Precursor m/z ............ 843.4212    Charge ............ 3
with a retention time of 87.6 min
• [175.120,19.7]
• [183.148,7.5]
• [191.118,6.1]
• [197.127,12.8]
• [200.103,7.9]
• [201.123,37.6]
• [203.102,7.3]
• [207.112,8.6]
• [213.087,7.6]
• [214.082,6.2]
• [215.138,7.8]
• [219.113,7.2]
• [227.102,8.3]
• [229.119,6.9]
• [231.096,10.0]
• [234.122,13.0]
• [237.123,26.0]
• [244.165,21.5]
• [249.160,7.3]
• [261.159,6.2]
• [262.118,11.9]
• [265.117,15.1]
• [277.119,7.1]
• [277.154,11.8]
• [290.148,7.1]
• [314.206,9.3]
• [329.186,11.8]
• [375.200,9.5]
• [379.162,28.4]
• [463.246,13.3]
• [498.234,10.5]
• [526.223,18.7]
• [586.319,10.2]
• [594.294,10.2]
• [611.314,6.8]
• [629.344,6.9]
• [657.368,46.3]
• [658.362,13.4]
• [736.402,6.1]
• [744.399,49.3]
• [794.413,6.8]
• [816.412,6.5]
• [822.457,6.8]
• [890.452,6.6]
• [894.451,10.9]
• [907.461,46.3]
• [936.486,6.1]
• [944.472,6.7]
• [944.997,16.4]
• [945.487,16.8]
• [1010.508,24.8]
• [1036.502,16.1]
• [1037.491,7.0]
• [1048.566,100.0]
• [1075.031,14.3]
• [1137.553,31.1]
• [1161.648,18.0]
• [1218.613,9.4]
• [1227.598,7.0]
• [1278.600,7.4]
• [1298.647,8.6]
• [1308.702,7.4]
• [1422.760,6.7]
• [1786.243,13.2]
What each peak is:
175.120,y1 +R
657.368,y6
329.186,y6^2
744.399,y7 +S
907.461,y8 +Y
1036.502,y9 +E
1137.553,y10 +T
201.123,b2 +TV
314.206,b3 +L
375.200,NFL internal
Peptide: TVLANFLTESSDITEYSPTQGVR
Est. probability: 90%
Modifications: none
Calculated mass: 2527.2442 Da
Error: -1.0 ppm
Bonds covered: 8 of 22
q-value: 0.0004
Protein: Intraflagellar transport protein 22 homolog (IFT22, Q9H7X7)
Taxon: Homo sapiens
Observed mass: 2527.242 Da
Order taken from the database: T1-V2, A4-I13, P18-V22
Apparently also in the isolation window: TYNFLPEFLVSTQK [z=2] - b2 265.117, b3 379.162, y4 463.246, y9 1048.566, y10 1161.648, y12 1422.760

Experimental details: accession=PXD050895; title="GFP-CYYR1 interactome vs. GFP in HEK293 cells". Species: Homo sapiens. Experimental condition: strain: HEK293; material: cell lysate; extract: GFP-Trap affinity pull-down. Digestion was done with trypsin. Recorded with HCD fragmentation (instrument: Q Exactive HF-X).